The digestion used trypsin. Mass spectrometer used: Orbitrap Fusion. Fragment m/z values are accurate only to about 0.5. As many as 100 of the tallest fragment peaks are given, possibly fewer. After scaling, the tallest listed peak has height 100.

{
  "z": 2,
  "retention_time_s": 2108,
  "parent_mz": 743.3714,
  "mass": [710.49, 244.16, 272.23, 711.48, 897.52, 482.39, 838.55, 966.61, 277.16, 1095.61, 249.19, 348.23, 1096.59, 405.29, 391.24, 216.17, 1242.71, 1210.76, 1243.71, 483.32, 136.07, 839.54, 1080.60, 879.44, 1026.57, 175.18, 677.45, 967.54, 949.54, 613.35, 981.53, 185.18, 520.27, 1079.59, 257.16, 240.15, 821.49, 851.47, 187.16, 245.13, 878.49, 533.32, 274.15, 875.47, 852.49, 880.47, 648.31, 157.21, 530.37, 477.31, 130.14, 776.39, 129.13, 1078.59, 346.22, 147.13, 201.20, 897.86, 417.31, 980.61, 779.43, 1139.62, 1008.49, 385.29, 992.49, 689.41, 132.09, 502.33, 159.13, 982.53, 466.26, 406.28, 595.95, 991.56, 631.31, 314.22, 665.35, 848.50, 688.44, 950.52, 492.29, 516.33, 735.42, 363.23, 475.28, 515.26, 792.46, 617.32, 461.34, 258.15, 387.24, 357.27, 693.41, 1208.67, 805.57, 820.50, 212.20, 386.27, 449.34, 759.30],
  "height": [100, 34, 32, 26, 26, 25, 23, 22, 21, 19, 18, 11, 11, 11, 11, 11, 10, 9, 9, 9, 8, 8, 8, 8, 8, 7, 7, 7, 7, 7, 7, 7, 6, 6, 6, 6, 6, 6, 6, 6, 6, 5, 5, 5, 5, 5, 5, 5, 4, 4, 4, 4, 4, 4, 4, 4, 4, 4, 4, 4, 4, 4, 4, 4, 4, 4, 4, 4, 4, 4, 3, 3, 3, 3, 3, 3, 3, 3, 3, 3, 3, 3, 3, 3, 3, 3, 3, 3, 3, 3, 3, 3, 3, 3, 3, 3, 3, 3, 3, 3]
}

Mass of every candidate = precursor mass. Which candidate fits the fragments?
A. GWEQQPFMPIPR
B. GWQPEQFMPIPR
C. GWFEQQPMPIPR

Candidate C, GWFEQQPMPIPR. Matched b and y fragment ions: 7 for A, 7 for B and 15 for C.

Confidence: 0.99
Annotation:
175.18 y1
272.23 y2
385.29 y3
482.39 y4
613.35 y5
710.49 y6
838.55 y7
966.61 y8
1095.61 y9
1242.71 y10
244.16 b2
391.24 b3
520.27 b4
648.31 b5
776.39 b6
157.21 y1-H2O
693.41 y6-NH3
821.49 y7-NH3
949.54 y8-NH3
1078.59 y9-NH3
502.33 b4-H2O
631.31 b5-NH3
759.30 b6-NH3
216.17 a2
363.23 a3
492.29 a4
159.13 imm(W)
483.32 y4 isotope
711.48 y6 isotope
839.54 y7 isotope
950.52 y8-NH3 isotope
967.54 y8 isotope
1096.59 y9 isotope
1243.71 y10 isotope